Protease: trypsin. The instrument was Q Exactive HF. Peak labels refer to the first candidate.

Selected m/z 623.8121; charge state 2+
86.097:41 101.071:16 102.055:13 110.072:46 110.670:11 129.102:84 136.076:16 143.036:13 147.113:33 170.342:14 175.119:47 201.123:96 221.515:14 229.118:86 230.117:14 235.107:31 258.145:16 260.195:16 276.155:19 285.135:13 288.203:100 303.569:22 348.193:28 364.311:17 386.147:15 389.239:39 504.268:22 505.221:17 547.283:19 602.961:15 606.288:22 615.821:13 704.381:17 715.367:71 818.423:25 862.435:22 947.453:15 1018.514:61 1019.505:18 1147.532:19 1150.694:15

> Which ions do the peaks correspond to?
y1: 147.113
y2: 260.195
y3: 389.239
y4: 504.268
y6: 704.381
y7: 818.423
y8: 947.453
y9: 1018.514
y10: 1147.532
b2: 229.118
y1-18: 129.102
a2: 201.123
Imm-L/I: 86.097
Imm-E: 102.055

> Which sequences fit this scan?
VEAENSLDELK (confident)

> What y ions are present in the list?
y1, y2, y3, y4, y6, y7, y8, y9 and y10.